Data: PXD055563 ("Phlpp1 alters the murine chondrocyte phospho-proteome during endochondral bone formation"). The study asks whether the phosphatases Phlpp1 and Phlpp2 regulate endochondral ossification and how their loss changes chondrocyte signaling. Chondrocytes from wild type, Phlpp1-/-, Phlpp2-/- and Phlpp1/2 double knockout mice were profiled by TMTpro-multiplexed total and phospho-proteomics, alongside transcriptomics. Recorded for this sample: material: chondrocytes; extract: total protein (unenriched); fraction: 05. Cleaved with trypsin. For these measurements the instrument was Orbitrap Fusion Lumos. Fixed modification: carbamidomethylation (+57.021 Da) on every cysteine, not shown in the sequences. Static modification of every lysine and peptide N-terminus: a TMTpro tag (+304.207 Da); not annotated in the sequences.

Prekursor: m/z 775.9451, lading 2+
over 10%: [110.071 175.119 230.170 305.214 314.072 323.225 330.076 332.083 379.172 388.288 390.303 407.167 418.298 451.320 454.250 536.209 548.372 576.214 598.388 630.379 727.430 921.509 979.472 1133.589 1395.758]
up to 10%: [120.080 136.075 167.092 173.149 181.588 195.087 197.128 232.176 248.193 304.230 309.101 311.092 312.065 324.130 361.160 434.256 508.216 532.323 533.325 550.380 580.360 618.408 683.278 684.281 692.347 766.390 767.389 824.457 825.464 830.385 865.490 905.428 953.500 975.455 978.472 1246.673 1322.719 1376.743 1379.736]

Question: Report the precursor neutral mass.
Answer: Using (m/z − 1.00728) × 2, the mass is 1549.876 Da.

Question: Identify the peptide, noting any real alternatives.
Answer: LPDGHEFK
Reliability: 0.99
Alternative assignments: none found

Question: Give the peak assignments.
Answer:
- 418.298: b1
- 305.214: whole tag
- 390.303: a1
- 451.320: y1
- 1133.589: y7
- 598.388: y2
- 536.209: internal PDGHE
- 727.430: y3
- 921.509: y5
- 110.071: immonium H
- 630.379: b3
- 407.167: internal PDGH
- 324.130: internal GHE
- 953.500: b6
- 120.080: immonium F
- 683.278: internal PDGHEF
- 824.457: b5

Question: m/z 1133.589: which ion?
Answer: At m/z 1133.589 the ion is y7, which denotes the last 7 residues (PDGHEFK), charge 1+.

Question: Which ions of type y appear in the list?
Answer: y1, y2, y3, y5 and y7.

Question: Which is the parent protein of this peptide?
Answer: Galectin-1 (Lgals1, P16045), residues 101 to 108.

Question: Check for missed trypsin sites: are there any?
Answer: No missed cleavages.